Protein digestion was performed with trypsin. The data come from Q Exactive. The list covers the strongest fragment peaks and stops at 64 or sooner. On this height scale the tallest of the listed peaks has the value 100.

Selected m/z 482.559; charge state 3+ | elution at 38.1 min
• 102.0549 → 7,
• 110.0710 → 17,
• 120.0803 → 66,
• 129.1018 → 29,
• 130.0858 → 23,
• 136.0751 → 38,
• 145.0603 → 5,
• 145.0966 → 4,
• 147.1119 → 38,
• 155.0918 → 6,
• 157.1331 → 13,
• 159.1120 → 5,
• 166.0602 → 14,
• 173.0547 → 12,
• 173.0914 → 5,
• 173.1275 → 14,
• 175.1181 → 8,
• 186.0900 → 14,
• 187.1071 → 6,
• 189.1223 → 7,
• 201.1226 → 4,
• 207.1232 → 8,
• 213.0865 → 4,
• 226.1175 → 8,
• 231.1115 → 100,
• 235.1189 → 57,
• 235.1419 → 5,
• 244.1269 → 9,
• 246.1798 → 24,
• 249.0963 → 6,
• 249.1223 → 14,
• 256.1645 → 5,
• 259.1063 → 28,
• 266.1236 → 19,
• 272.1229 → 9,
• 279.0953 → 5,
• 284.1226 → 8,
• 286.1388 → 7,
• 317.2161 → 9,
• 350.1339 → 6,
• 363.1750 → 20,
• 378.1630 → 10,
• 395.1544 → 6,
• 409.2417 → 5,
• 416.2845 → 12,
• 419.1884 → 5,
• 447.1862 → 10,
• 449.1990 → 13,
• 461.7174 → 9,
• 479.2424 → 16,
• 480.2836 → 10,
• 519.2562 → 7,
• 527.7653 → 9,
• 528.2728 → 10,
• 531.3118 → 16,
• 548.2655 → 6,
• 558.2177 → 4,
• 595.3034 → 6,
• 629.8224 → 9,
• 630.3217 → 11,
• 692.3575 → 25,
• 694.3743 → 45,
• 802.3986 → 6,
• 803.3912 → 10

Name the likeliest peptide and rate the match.
#1 EFDPHQPDAYVK, 99%

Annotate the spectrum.
120.0803	imm(F)
147.1119	y1
136.0751	imm(Y)
129.1018	y1-H2O
259.1063	b2-H2O
692.3575	y6
246.1798	y2
130.0858	y1-NH3
363.1750	int(PHQ)
110.0710	imm(H)
479.2424	y8^2
249.1223	a2
449.1990	int(DAYV)
803.3912	y7-NH3
480.2836	y4
447.1862	int(PDAY)
527.7653	y9^2
284.1226	int(PDA)
519.2562	y9-NH3^2
102.0549	a1
595.3034	y5
802.3986	y7-H2O
350.1339	int(DAY)
409.2417	y3